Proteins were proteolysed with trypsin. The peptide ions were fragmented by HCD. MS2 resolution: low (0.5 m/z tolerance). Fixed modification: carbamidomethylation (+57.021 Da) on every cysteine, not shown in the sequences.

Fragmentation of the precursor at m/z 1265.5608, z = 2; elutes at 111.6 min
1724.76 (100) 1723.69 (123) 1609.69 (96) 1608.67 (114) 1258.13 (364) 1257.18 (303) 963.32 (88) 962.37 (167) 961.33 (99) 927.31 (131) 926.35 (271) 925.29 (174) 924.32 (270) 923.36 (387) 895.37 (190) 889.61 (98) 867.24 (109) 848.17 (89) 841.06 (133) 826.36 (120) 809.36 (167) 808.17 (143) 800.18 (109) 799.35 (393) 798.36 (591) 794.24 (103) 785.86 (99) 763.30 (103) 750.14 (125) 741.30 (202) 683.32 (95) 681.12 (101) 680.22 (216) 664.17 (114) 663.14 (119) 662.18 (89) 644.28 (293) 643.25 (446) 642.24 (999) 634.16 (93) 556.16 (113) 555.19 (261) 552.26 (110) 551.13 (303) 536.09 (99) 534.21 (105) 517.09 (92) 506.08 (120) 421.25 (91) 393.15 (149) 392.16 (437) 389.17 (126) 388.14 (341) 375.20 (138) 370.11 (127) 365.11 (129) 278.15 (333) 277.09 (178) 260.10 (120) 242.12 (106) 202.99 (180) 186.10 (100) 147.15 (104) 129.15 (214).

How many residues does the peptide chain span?
It has 22 residues.

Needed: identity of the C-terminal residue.
Lysine, written K.

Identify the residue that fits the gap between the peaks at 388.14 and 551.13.
Between the peaks lies a gap of 162.99, matching tyrosine (Y), for which the residue mass is 163.06.

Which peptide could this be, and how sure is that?
DSGQYEKDFLEADAYGVSYNMK
Posterior probability: 0.99

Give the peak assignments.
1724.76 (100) [unknown] 1723.69 (123) [unknown] 1609.69 (96) [unknown] 1608.67 (114) [unknown] 1258.13 (364) [unknown] 1257.18 (303) [unknown] 963.32 (88) [unknown] 962.37 (167) [unknown] 961.33 (99) [y8] 927.31 (131) [unknown] 926.35 (271) [y16^2] 925.29 (174) [unknown] 924.32 (270) [b8 iso1] 923.36 (387) [b8] 895.37 (190) [a8] 889.61 (98) [unknown] 867.24 (109) [unknown] 848.17 (89) [unknown] 841.06 (133) [unknown] 826.36 (120) [unknown] 809.36 (167) [unknown] 808.17 (143) [b7] 800.18 (109) [unknown] 799.35 (393) [y7 iso1] 798.36 (591) [y7] 794.24 (103) [unknown] 785.86 (99) [unknown] 763.30 (103) [unknown] 750.14 (125) [unknown] 741.30 (202) [y6] 683.32 (95) [unknown] 681.12 (101) [b6 iso1] 680.22 (216) [b6] 664.17 (114) [unknown] 663.14 (119) [b6-NH3] 662.18 (89) [b6-H2O] 644.28 (293) [unknown] 643.25 (446) [y5 iso1] 642.24 (999) [y5] 634.16 (93) [unknown] 556.16 (113) [y4 iso1] 555.19 (261) [y4] 552.26 (110) [b5 iso1] 551.13 (303) [b5] 536.09 (99) [unknown] 534.21 (105) [b5-NH3] 517.09 (92) [unknown] 506.08 (120) [unknown] 421.25 (91) [unknown] 393.15 (149) [y3 iso1] 392.16 (437) [y3] 389.17 (126) [b4 iso1] 388.14 (341) [b4] 375.20 (138) [y3-NH3] 370.11 (127) [b4-H2O] 365.11 (129) [unknown] 278.15 (333) [y2] 277.09 (178) [unknown] 260.10 (120) [b3] 242.12 (106) [b3-H2O] 202.99 (180) [b2] 186.10 (100) [unknown] 147.15 (104) [y1] 129.15 (214) [y1-H2O].